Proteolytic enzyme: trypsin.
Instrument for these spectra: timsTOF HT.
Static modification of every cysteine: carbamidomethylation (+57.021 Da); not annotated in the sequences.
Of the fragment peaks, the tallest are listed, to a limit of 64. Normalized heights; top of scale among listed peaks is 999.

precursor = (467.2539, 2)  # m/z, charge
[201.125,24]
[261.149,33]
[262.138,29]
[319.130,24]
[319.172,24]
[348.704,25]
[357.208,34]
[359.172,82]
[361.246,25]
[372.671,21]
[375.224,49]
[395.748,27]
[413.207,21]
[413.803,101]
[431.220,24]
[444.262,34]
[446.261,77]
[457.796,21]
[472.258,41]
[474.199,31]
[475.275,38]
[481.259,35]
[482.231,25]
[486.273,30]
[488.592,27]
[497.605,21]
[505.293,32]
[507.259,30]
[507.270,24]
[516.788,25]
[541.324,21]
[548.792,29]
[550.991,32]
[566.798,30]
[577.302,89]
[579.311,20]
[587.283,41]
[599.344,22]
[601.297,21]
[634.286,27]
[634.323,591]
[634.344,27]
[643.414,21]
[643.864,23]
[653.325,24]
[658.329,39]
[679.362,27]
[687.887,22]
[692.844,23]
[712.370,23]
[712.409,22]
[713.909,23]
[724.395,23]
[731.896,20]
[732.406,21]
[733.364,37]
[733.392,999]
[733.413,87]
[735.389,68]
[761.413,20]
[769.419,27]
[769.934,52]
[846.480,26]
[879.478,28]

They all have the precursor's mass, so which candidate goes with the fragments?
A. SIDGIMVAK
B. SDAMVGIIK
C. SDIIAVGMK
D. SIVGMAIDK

Selected: D, SIVGMAIDK.

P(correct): 0.99
Fragment ions: 262.14 = y2, 375.22 = y3, 446.26 = y4, 577.30 = y5, 634.32 = y6, 733.39 = y7, 846.48 = y8, 201.13 = b2, 359.17 = internal VGMA